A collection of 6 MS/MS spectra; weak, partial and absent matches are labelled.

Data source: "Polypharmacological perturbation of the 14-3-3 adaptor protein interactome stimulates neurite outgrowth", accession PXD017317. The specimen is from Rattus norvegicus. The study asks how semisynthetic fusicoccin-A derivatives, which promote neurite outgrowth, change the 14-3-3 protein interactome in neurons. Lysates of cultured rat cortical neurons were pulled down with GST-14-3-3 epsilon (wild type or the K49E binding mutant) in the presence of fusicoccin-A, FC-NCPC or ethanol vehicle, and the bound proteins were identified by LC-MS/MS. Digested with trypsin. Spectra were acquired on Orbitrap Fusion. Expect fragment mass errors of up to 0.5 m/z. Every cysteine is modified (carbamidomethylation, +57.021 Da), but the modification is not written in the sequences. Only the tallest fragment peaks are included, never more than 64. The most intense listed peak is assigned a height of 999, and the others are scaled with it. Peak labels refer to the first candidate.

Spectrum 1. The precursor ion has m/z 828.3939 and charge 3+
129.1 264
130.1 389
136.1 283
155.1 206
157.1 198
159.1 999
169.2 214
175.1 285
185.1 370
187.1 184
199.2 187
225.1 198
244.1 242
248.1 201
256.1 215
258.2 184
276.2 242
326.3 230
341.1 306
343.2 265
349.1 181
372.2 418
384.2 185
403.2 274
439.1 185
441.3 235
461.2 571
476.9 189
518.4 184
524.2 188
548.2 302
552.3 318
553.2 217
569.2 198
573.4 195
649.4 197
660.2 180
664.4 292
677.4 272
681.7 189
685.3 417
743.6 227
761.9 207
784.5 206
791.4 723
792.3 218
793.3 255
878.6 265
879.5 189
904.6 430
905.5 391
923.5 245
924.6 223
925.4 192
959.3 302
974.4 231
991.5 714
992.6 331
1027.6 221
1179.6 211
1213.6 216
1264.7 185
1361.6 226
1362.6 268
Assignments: 175.1 -> y1+ +R, 276.2 -> y2+ +T, 461.2 -> y4+ +GQ, 677.4 -> y6+ +SE, 791.4 -> y7+ +N, 904.6 -> y8+ +L, 991.5 -> y9+ +S, 1264.7 -> y11+ +SW, 1361.6 -> y12+ +P, 681.7 -> y12++, 959.3 -> y17++, 187.1 -> b2+ +GE, 244.1 -> b3+ +G, 372.2 -> b5+ +AG, 923.5 -> b10+, 157.1 -> y1-H2O+, 258.2 -> y2-H2O+, 548.2 -> b7-H2O+, 552.3 -> b12-H2O++, 441.3 -> a6+, 136.1 -> immonium Y, 159.1 -> immonium W, 792.3 -> y7+ isotope, 992.6 -> y9+ isotope
Top hit: GEGAGPPPPYPTPSWSLNSEGQTR selected as M+1, 0.99
Organism: Rattus norvegicus

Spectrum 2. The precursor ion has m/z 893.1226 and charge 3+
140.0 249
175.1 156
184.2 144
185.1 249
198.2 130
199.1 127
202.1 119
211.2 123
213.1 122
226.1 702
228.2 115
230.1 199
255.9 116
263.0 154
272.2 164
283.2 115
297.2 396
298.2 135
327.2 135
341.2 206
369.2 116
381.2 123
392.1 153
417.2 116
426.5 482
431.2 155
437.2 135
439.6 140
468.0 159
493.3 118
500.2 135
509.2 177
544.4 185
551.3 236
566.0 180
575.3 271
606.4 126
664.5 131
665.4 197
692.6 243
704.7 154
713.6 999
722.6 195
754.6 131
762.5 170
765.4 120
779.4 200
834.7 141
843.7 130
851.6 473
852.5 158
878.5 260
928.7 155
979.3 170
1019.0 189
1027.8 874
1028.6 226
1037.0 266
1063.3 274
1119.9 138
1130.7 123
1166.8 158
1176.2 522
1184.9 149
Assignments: 175.1 -> y1+ +R, 272.2 -> y2+ +P, 754.6 -> y6+, 851.6 -> y7+ +P, 426.5 -> y7++, 762.5 -> y13++, 1176.2 -> y21++, 230.1 -> b2+ +QT, 327.2 -> b3+ +P, 1130.7 -> y10-H2O+, 843.7 -> y15-H3PO4++, 928.7 -> y17-H3PO4++, 979.3 -> y18-H3PO4++, 1063.3 -> y20-H3PO4++, 213.1 -> b2-NH3+, 437.2 -> b4-H2O+, 606.4 -> b6-NH3+, 202.1 -> a2+, 713.6 -> y13-H3PO4++ or y12++, 765.4 -> b14++ or b15-H3PO4++, 1027.8 -> y18++ or y19-H3PO4++, 852.5 -> y7+ isotope
Top hit: QTPQAPTGLMEPPT[Phospho]PVTPVVQRPR, 0.55; or QTPQAPTGLMEPPTPVT[Phospho]PVVQRPR, 0.40
The fragments leave the site open.
Organism: Rattus norvegicus

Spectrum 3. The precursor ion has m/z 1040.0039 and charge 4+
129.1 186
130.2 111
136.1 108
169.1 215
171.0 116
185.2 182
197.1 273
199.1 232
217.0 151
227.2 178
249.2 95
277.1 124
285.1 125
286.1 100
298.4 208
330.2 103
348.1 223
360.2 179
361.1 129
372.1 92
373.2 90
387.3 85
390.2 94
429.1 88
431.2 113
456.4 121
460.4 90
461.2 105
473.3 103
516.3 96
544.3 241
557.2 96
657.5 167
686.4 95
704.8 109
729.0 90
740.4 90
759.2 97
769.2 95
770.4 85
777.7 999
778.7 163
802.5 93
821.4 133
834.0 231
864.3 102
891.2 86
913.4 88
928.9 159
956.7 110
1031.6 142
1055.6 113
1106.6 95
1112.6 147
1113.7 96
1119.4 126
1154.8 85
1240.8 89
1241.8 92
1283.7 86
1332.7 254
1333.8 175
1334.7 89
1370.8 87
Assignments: 390.2 -> y3+ +QDK, 821.4 -> y7+, 1055.6 -> y9+ +PH, 1112.6 -> y10+ +G, 777.7 -> y15++, 834.0 -> y16++ +L, 217.0 -> b2+ +TD, 348.1 -> b3+ +M, 1119.4 -> b11+, 129.1 -> y1-H2O+, 372.1 -> y3-H2O+, 199.1 -> b2-H2O+, 330.2 -> b3-H2O+, 431.2 -> b4-H2O+, 729.0 -> y14++ or b14-H2O++, 136.1 -> immonium Y
Top hit: TDMTGPEATKSPEEGAETPVYLALLPSGAEGPHGQFVQDK selected as M+2, 0.90

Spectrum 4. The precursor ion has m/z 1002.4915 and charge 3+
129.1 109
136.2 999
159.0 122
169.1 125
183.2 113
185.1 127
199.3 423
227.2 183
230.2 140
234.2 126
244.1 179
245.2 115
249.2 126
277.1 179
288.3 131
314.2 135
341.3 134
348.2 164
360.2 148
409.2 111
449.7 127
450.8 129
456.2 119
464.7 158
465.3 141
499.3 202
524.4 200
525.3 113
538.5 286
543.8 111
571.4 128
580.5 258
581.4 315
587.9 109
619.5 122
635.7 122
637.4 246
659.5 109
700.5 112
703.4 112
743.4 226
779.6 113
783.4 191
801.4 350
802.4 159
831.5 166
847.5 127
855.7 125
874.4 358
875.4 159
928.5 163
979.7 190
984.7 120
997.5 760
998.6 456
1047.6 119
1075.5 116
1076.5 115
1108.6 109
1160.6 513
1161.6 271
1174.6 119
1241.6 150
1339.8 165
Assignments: 984.7 -> y9+, 1241.6 -> y12+ +GAE, 831.5 -> y16++, 185.1 -> b2+ +SP, 314.2 -> b3+ +E, 571.4 -> b6+ +EGA, 700.5 -> b7+ +E, 801.4 -> b8+ +T, 997.5 -> b10+ +PV, 1160.6 -> b11+ +Y, 244.1 -> y2-H2O+, 783.4 -> b8-H2O+, 874.4 -> b17-H2O++, 136.2 -> immonium Y, 802.4 -> b8+ isotope, 998.6 -> b10+ isotope, 1161.6 -> b11+ isotope
Top hit: SPEEGAETPVYLALLPPGAEGPHGQFVQD, 0.90
Error: +2.4 ppm

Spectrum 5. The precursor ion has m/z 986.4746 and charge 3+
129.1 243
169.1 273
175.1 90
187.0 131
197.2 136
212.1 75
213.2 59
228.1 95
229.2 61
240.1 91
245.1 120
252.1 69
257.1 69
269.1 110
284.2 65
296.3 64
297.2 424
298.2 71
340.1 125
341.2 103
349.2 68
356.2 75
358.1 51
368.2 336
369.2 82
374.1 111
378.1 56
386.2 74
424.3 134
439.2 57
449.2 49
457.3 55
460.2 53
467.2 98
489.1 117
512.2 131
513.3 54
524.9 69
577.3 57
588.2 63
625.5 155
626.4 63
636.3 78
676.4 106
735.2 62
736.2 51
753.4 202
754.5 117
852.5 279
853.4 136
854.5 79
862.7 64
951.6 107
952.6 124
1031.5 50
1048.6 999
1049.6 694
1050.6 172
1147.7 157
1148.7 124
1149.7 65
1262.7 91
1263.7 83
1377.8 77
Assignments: 175.1 -> y1+ +R, 349.2 -> y3+ +SS, 512.2 -> y4+ +Y, 625.5 -> y5+ +I, 753.4 -> y6+ +Q, 852.5 -> y7+ +V, 951.6 -> y8+ +V, 1048.6 -> y9+ +P, 524.9 -> y9++, 1147.7 -> y10+ +V, 1262.7 -> y11+ +D, 1377.8 -> y12+ +D, 862.7 -> y15++ +KAF, 187.0 -> b2+ +EG, 386.2 -> b5+ +AGA, 245.1 -> y2-NH3+, 169.1 -> b2-H2O+, 240.1 -> b3-H2O+, 297.2 -> b4-H2O+, 368.2 -> b5-H2O+, 467.2 -> b6-H2O+, 457.3 -> a6+, 369.2 -> b5-H2O+ isotope, 513.3 -> y4+ isotope, 626.4 -> y5+ isotope, 754.5 -> y6+ isotope, 853.4 -> y7+ isotope, 1049.6 -> y9+ isotope, 1148.7 -> y10+ isotope, 1263.7 -> y11+ isotope
Top hit: EGAGAVDEEDFIKAFDDVPVVQIYSSR selected as M+1, 0.75; or something unlisted, 0.25

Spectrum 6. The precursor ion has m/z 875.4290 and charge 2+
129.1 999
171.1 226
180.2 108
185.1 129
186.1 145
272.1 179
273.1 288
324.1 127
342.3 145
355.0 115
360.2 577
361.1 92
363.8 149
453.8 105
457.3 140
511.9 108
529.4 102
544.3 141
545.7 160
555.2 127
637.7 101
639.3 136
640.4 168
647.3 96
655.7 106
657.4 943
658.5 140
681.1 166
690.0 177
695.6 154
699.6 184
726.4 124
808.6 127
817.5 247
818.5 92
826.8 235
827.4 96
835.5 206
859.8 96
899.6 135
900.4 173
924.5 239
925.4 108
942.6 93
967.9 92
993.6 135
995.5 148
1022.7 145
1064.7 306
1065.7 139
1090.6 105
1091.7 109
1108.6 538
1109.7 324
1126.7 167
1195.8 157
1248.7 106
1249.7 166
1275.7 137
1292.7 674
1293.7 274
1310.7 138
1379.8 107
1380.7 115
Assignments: 657.4 -> y6+, 925.4 -> y8+ +TS[Phospho], 511.9 -> y9++ +P, 273.1 -> b3+ +SGK, 360.2 -> b4+ +S, 457.3 -> b5+ +P, 544.3 -> b6+ +S, 129.1 -> y1-H2O+, 726.4 -> y7-H3PO4+, 827.4 -> y8-H3PO4+, 924.5 -> y9-H3PO4+, 1108.6 -> y11-H3PO4+, 1292.7 -> y13-H3PO4+, 1379.8 -> y14-H3PO4+, 995.5 -> b11-H3PO4+, 361.1 -> b4+ isotope, 658.5 -> y6+ isotope, 1380.7 -> y14-H3PO4+ isotope
Top hit: SGKSPSPSPTS[Phospho]PGSLRK, 0.95
Error: -1.4 ppm
Organism: Rattus norvegicus